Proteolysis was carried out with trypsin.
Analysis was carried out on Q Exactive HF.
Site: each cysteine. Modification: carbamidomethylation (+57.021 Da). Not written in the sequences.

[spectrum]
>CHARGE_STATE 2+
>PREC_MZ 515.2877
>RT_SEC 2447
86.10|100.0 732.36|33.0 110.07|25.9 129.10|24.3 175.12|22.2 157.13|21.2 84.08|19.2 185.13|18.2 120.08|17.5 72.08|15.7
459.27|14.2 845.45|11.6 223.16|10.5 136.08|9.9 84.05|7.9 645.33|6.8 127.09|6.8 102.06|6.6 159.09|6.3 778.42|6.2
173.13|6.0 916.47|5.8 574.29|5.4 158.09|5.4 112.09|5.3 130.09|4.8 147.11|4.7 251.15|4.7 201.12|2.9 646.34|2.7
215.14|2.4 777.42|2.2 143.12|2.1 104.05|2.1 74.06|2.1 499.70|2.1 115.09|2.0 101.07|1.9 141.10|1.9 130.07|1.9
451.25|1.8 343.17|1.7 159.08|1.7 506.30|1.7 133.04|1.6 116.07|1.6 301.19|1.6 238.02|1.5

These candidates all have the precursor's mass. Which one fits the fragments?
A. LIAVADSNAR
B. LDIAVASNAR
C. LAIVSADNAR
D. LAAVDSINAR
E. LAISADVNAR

It is E, LAISADVNAR.

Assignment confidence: secure, 99%
Fragment ions: 72.08 imm V | 86.10 imm L/I | 112.09 imm R-NH3 | 157.13 a2 | 158.09 y1-NH3 | 159.08 int. SA | 173.13 int. IS-CO | 175.12 y1 | 185.13 b2 | 201.12 int. IS | 343.17 y3-NH3 | 459.27 y4 | 574.29 y5 | 645.33 y6 | 732.36 y7 | 845.45 y8